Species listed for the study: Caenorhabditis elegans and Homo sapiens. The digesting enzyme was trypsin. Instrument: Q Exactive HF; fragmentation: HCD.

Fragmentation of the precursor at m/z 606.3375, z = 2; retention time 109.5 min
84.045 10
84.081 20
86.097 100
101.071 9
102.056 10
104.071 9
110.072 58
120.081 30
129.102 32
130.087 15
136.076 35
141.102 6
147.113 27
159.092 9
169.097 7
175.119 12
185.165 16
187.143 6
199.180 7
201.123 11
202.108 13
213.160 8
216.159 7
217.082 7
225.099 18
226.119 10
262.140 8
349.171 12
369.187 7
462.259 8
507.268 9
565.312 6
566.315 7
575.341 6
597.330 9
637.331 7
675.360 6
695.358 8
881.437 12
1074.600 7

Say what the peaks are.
[(147.113, "y1 +K"), (262.140, "y2 +D"), (349.171, "y3 +S"), (462.259, "y4 +L"), (575.341, "y5 +I"), (1074.600, "y10"), (225.099, "b2 +HS"), (637.331, "b6"), (129.102, "y1-H2O"), (130.087, "y1-NH3"), (597.330, "precursor-H2O 2+"), (201.123, "int(LS)"), (84.081, "Imm-K-NH3"), (86.097, "Imm-L/I"), (110.072, "Imm-H")]

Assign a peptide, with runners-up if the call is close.
1) HSALIDILSDK, 99%

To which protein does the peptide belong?
DRBM domain-containing protein (rde-4, G5EBF5, Caenorhabditis elegans), residues 271 to 281.

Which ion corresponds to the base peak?
m/z 86.097 is identified as Imm-L/I, representing the immonium ion of leucine or isoleucine.

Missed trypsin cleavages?
Count: 0.